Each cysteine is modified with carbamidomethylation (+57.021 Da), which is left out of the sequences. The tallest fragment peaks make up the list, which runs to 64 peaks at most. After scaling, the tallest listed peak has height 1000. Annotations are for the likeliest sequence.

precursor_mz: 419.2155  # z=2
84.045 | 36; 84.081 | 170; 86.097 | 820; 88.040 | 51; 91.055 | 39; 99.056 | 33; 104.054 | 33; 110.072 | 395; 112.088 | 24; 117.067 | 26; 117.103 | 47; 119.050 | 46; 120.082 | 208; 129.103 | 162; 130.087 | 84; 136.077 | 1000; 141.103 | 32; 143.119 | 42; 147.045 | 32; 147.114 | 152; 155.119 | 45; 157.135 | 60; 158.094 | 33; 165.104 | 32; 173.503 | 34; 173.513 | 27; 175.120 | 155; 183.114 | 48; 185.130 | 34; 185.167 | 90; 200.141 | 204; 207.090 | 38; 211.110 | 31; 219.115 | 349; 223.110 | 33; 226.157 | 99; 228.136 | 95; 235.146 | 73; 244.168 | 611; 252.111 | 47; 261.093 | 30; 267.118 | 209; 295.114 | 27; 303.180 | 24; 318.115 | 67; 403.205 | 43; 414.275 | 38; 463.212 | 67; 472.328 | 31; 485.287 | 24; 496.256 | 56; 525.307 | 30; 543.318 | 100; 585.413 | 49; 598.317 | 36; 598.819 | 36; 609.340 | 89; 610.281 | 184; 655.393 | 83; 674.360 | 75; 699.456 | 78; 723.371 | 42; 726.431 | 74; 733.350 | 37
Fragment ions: y_1+ +K (147.114), y_2+ +P (244.168), y_4+ +GI (414.275), y_5+ +E (543.318), y_6+ +M (674.360), b_2+ +YM (295.114), y_1-H2O+ (129.103), y_1-NH3+ (130.087), y_2-H2O+ (226.157), y_5-H2O+ (525.307), a_2+ (267.118), internal ME (261.093), internal MEG (318.115), immonium E-H2O (84.045), immonium K-NH3 (84.081), immonium L/I (86.097), immonium M (104.054), immonium Y (136.077)
Top candidate: YMEGIPK
Match probability: 99%
Formula: C38H60N8O11S
Calculated monoisotopic mass: 836.4102 Da
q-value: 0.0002
Protein: Cyclin-dependent kinase 1 (CDC28, P00546)
Organism: Saccharomyces cerevisiae
Residues whose order the peaks leave open: G4-I5

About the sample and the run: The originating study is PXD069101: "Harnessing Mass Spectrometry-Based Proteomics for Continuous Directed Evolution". Derived from Saccharomyces cerevisiae. The sample: method: nano C18 LC, Orbitrap Fusion DDA, label-free. Enzymatic digestion was performed using trypsin. Note that fragmentation was by HCD.